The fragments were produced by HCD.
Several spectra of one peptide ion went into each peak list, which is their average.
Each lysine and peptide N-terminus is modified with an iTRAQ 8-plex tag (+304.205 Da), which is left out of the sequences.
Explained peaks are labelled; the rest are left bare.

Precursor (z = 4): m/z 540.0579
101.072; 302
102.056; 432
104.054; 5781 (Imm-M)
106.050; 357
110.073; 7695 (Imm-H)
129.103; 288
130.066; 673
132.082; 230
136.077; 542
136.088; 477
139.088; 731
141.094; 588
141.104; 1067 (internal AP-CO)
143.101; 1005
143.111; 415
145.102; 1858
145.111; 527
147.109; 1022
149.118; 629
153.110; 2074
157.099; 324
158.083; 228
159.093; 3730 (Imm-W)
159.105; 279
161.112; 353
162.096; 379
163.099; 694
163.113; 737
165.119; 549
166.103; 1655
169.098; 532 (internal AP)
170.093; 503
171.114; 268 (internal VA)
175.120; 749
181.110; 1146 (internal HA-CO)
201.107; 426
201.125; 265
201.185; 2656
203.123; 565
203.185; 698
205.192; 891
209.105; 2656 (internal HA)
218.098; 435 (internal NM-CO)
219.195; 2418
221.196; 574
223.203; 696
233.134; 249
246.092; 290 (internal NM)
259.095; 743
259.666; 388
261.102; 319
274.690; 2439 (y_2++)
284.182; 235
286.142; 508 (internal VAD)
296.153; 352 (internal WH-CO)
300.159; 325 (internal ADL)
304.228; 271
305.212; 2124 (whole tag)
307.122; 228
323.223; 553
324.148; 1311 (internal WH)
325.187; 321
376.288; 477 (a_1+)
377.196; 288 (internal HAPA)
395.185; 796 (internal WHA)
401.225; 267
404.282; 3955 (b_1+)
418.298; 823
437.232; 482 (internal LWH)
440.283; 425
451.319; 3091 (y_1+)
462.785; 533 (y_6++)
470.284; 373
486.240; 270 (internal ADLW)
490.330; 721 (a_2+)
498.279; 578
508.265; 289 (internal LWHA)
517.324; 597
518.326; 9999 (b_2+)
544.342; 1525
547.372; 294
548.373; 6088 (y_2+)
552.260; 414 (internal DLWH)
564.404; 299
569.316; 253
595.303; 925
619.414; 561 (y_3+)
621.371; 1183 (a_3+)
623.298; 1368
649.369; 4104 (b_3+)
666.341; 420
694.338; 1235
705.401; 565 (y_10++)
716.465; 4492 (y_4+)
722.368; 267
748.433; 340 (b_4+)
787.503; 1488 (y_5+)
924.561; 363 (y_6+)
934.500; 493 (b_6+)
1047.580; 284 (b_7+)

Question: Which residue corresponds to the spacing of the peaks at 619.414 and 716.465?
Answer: The distance between the peaks is 97.051, which fits the residue mass of proline (P), 97.053.

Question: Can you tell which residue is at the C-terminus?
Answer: The residue is lysine (K).

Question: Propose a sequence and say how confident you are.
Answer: VNMVADLWHAPAPK, probability 0.99

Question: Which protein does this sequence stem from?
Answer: Glutamate decarboxylase alpha (gadA, P69908), residues 101 to 114 (not unique: other genes encoding it, 1).